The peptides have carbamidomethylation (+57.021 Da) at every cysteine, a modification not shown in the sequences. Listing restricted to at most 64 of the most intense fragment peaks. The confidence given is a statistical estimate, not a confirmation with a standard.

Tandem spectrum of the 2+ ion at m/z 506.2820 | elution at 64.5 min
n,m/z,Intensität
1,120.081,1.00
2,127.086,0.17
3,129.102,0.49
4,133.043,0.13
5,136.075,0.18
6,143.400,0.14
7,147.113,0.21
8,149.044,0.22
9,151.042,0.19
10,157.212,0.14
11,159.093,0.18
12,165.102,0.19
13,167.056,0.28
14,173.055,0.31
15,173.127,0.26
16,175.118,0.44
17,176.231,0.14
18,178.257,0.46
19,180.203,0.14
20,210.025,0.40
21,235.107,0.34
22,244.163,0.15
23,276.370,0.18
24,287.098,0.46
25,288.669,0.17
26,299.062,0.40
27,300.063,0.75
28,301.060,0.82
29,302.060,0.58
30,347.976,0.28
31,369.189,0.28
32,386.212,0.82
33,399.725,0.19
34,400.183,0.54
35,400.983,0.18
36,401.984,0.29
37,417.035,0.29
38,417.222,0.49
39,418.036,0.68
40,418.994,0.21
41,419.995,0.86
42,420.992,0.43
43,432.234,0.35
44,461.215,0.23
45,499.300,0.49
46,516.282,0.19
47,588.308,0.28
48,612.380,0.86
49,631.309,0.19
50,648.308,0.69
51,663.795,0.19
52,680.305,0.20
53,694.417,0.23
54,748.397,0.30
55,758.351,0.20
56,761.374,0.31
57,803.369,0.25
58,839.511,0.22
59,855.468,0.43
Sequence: [Carbamyl]-ENILLGPGR
Confidence: weak
Lower-ranked matches: [Carbamyl]-ENIILGPGR (weak)
Precursor neutral mass: 1010.549 Da
Fragment matches, assuming the first: {"612.380": "y6", "386.212": "y4", "400.183": "b3", "499.300": "y5", "287.098": "b2", "175.118": "y1", "173.055": "b1", "369.189": "y4-NH3", "839.511": "y8"}

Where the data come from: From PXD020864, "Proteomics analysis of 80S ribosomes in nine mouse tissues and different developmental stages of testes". Species: Mus musculus. Conditions of this sample: material: kidney; time: adult; extract: 80S ribosome (monosome) proteins. Proteins were proteolysed with trypsin. MS instrument: Orbitrap Fusion Lumos | fragmentation: HCD.